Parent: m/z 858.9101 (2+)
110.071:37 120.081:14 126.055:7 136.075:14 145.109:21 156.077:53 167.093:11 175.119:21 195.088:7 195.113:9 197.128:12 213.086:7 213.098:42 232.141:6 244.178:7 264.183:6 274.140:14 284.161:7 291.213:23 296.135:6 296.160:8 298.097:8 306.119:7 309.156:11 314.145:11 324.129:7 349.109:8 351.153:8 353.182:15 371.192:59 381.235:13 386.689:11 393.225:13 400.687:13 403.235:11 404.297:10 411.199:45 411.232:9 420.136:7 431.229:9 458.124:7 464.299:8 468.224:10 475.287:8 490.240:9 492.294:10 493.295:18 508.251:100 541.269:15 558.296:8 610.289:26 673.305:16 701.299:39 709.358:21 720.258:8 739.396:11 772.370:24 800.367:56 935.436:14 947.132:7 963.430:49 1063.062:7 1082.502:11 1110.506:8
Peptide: [+144.1021]-VHC[+57.0215]C[+57.0215]VYFVPPTGH
Confidence in the match: high, 99%
PTMs: an iTRAQ 4-plex tag on the N-terminus, carbamidomethylation on C3 and carbamidomethylation on C4 | Calculated monoisotopic mass: 1715.8034 Da | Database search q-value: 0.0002 | Neutral mass: 1715.806 Da | Stretches of unproven order: none
Ions assigned:
110.071 37 H immonium
120.081 14 F immonium
126.055 7 n/a
136.075 14 Y immonium
145.109 21 tag ion
156.077 53 y1
167.093 11 n/a
175.119 21 n/a
195.088 7 y2-H2O
195.113 9 int PP
197.128 12 int VP
213.086 7 n/a
213.098 42 y2
232.141 6 n/a
244.178 7 b1
264.183 6 n/a
274.140 14 n/a
284.161 7 n/a
291.213 23 n/a
296.135 6 y3-H2O
296.160 8 int PPT
298.097 8 int HC[+57.0215]
306.119 7 n/a
309.156 11 n/a
314.145 11 y3
324.129 7 n/a
349.109 8 n/a
351.153 8 n/a
353.182 15 int PPTG
371.192 59 n/a
381.235 13 b2
386.689 11 n/a
393.225 13 n/a
400.687 13 n/a
403.235 11 n/a
404.297 10 n/a
411.199 45 y4
411.232 9 n/a
420.136 7 int C[+57.0215]C[+57.0215]V
431.229 9 n/a
458.124 7 n/a
464.299 8 n/a
468.224 10 n/a
475.287 8 n/a
490.240 9 y5-H2O
492.294 10 n/a
493.295 18 n/a
508.251 100 y5
541.269 15 b3
558.296 8 n/a
610.289 26 n/a
673.305 16 a4
701.299 39 b4
709.358 21 n/a
720.258 8 n/a
739.396 11 n/a
772.370 24 b12-H2O 2+
800.367 56 b5
935.436 14 a6
947.132 7 n/a
963.430 49 b6
1063.062 7 n/a
1082.502 11 a7
1110.506 8 b7

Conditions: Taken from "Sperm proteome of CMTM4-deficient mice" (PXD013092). The sample derives from Mus musculus. The sample: material: sperm; itraq mix: Cmtm4 knockout and wild type. The protein sample was treated with trypsin for digestion. MS/MS acquired on Q Exactive.